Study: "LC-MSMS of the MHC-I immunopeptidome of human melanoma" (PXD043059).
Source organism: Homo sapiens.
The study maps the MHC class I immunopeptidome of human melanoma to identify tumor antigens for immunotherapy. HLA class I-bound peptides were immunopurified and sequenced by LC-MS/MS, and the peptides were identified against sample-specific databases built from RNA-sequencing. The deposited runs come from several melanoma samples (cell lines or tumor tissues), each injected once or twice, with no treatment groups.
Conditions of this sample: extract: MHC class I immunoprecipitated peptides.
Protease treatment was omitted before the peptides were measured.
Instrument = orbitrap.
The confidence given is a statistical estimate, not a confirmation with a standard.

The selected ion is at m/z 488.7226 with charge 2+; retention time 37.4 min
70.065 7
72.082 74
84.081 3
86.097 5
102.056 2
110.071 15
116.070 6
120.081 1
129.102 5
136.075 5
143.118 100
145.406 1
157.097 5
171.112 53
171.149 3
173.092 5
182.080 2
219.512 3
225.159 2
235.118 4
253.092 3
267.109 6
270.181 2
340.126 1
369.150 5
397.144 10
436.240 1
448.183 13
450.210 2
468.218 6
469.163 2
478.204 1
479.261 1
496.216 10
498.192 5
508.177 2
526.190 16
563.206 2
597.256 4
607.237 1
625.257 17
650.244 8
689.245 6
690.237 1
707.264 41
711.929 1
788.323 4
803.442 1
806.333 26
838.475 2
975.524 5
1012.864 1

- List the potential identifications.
    AVVGSDHEY, 99%

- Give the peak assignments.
  72.082 immonium V | 102.056 immonium E | 110.071 immonium H | 129.102 internal VG-CO | 136.075 immonium Y | 143.118 a2+ | 157.097 internal VG | 171.112 b2+ | 182.080 y1+ | 253.092 internal DH | 267.109 internal HE | 270.181 b3+ | 340.126 internal SDH | 397.144 internal GSDH | 448.183 y3+ | 563.206 y4+ | 650.244 y5+ | 689.245 y6-H2O+ | 707.264 y6+ | 788.323 y7-H2O+ | 806.333 y7+

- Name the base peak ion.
  m/z 143.118 is a2+: the first 2 residues (AV), charge 1+, minus CO.

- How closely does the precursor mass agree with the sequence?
  The expected m/z is 488.7222, making the error +0.9 ppm.